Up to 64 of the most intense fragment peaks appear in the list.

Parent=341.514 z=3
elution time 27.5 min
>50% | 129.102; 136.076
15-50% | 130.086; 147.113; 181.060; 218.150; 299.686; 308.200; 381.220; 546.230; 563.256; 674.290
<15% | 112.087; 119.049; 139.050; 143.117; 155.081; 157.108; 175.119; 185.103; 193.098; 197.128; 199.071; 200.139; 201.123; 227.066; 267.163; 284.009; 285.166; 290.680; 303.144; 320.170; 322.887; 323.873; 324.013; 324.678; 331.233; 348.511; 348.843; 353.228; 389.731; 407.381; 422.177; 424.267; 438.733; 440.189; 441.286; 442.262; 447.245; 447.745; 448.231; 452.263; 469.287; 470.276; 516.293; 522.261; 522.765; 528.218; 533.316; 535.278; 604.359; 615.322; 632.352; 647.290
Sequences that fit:
* EDYRQIAK, probability 99%
Molecular formula: C44H71N13O15
Bond coverage: 6 of 7
From protein: Stress-induced-phosphoprotein 1 (STIP1, P31948)
Organism: Homo sapiens
Residues whose order the peaks leave open: R4-Q5
What each peak is: [(147.113, "y1"), (218.150, "y2"), (331.233, "y3"), (308.200, "y5(2+)"), (389.731, "y6(2+)"), (447.245, "y7(2+)"), (129.102, "y1-H2O"), (130.086, "y1-NH3"), (200.139, "y2-H2O"), (201.123, "y2-NH3"), (442.262, "y4-NH3"), (299.686, "y5-NH3(2+)"), (381.220, "y6-NH3(2+)"), (438.733, "y7-NH3(2+)"), (227.066, "b2-H2O"), (546.230, "b4-H2O"), (674.290, "b5-H2O"), (285.166, "RQ internal"), (320.170, "YR internal"), (448.231, "YRQ internal"), (469.287, "RQIA internal"), (563.256, "DYRQ internal"), (112.087, "immonium R-NH3"), (136.076, "immonium Y")]

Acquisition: Sample: Homo sapiens. Digestion was done with trypsin. Note that fragmentation was by HCD.